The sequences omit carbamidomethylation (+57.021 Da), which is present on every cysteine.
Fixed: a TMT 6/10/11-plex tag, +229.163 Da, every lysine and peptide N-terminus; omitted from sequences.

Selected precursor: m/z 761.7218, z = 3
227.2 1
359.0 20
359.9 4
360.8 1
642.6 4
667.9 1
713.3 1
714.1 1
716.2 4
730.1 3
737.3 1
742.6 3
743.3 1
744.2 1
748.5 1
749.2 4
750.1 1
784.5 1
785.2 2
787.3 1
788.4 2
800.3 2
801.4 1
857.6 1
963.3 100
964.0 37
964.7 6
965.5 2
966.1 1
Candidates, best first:
#1 EAPLCPPAECAAAKPEN, 90%
Modified residues: only the fixed ones
Molecular formula: C92[13C]8H161N23[15N]2O31S2
Explained intensity: 66%
Bond coverage: 4 of 16
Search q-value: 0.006
Neutral mass: 2282.144 Da
Stretches of unproven order: E1-C5, P6-A12, P15-N17
Fragment assignments:
* 359.0 = y(3)
* 359.9 = y(3) isotope
* 716.2 = y(4)
* 742.6 = y(12)(2+)
* 749.2 = b(12)(2+)
* 800.3 = b(5)
* 801.4 = b(5) isotope
* 963.3 = y(16)(2+) or b(14)(2+)

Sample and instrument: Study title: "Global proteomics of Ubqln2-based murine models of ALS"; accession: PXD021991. The study's record names Homo sapiens and Mus musculus. The study asks how loss or mutation of the proteasome shuttle UBQLN2, linked to familial ALS/FTD, changes the proteome of mouse neural tissue. This dataset is one TMT10-plex of hippocampus from Ubqln2 knockout and wild-type littermate male mice. It was split into 12 high-pH reversed-phase fractions, each analysed by SPS-MS3. Enzymatic digestion was performed using trypsin. Fragmentation was carried out by CID. Low-resolution MS/MS; allow 0.5 m/z on fragment masses.